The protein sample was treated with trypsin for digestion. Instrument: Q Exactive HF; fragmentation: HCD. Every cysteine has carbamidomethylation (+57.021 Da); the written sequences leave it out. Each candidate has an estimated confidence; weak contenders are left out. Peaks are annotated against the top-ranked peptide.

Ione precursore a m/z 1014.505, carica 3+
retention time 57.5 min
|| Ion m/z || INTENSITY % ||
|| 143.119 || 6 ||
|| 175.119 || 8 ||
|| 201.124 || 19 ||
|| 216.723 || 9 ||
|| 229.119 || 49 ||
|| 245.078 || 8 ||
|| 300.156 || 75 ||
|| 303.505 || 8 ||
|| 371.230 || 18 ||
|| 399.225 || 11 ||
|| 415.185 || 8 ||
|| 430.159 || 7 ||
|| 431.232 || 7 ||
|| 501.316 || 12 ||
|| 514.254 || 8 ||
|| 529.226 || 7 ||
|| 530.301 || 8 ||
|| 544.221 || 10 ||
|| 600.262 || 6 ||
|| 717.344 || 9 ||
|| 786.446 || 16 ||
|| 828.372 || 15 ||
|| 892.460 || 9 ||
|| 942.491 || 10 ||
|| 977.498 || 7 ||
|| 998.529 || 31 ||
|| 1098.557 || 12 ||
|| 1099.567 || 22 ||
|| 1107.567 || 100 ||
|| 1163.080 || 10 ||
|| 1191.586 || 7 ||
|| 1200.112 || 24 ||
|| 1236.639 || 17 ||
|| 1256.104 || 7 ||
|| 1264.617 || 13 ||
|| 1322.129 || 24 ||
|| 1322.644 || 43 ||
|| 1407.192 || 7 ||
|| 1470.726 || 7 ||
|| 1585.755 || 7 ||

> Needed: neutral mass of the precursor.
That works out to 3040.493 Da: (m/z − 1.00728) × 3.

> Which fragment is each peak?
175.119  y1 +R
501.316  y4 +NVL
786.446  y7 +GLD
998.529  y9 +PD
1099.567  y10 +T
1236.639  y11 +H
1470.726  y13 +YA
1585.755  y14 +D
892.460  y16^2+ +VV
977.498  y18^2+ +AV
1107.567  y20^2+ +PY
1200.112  y22^2+ +GQ
1264.617  y23^2+ +E
1322.129  y24^2+ +D
1407.192  y26^2+ +AV
229.119  b2 +VE
300.156  b3 +A
399.225  b4 +V
514.254  b5 +D
828.372  b8 +EGQ
1098.557  y20-H2O^2+
1163.080  y21-NH3^2+
1191.586  y22-NH3^2+
1256.104  y23-NH3^2+
201.124  a2
371.230  a4
245.078  int DE
415.185  int EAVD
430.159  int DEGQ
431.232  int PYAV
530.301  int PYAVV

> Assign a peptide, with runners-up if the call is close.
{"VEAVDEGQPYAVVVDYAHTPDGLDNVLR": 0.99}

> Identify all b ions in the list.
b2, b3, b4, b5 and b8.